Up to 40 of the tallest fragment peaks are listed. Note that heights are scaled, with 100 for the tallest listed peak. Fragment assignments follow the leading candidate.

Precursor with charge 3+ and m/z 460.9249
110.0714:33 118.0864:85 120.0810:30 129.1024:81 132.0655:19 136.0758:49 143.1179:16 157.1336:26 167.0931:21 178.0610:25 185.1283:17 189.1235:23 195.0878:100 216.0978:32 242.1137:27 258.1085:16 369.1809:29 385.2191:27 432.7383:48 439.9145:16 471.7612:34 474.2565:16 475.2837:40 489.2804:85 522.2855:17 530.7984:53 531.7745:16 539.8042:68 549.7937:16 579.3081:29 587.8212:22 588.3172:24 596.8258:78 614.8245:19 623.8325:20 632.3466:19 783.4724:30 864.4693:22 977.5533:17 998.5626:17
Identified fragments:
mz,ion
118.0864,y1 +V
189.1235,y2 +A
195.0878,b2 +GH
864.4693,b9
432.7383,b9++
977.5533,b10 +L
489.2804,b10++
539.8042,b11++ +T
596.8258,b12++ +N
632.3466,b13++ +A
530.7984,b11-H2O++
587.8212,b12-H2O++
588.3172,b12-NH3++
623.8325,b13-NH3++
167.0931,a2
157.1336,internal AL-CO
185.1283,internal AL
216.0978,internal TN
258.1085,internal ADA
110.0714,Imm-H
Peptide call: GHGKKVADALTNAV (confidence 90%)
Modified residues: none
Theoretical neutral mass: 1379.7521 Da
Matched intensity: 59%
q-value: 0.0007
Taxon: Homo sapiens
Stretches of unproven order: G1-H2, G3-A9

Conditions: In terms of species, the sample is from Homo sapiens. Conditions of this sample: extract: HLA-I bound peptides (immunoprecipitation). The experiment did not involve protease digestion of the sample. Instrument and fragmentation method: Orbitrap Fusion Lumos, HCD.